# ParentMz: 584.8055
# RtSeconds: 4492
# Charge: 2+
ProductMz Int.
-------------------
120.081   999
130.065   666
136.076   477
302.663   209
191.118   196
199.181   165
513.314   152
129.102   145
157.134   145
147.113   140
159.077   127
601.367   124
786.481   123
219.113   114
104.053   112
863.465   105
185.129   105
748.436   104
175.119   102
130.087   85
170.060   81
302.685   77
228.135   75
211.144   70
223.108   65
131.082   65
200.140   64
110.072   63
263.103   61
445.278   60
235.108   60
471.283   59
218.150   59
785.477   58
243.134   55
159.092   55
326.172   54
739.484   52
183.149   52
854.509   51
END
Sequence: TGFDFGVNIAK
Posterior probability: 99%
Modifications: none
Molecular formula: C54H81N13O16
Calculated monoisotopic mass: 1167.5924 Da
Explained intensity: 37%
Measured neutral mass: 1167.596 Da
Order not shown by the fragments: T1-G2, G6-V7, N8-I9
Ions assigned: [(120.081, "Imm-F"), (129.102, "y1-18"), (130.087, "y1-17"), (131.082, "a2"), (147.113, "y1"), (159.077, "b2"), (200.140, "y2-18"), (218.150, "y2"), (445.278, "y4"), (601.367, "y6"), (748.436, "y7"), (863.465, "y8")]

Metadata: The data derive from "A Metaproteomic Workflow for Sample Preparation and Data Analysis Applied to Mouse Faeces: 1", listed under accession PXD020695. The sample: organism: mouse gut metagenome; material: faeces. Proteolytic enzyme: trypsin. The mass spectrometer used was Q Exactive HF, with HCD as the fragmentation method.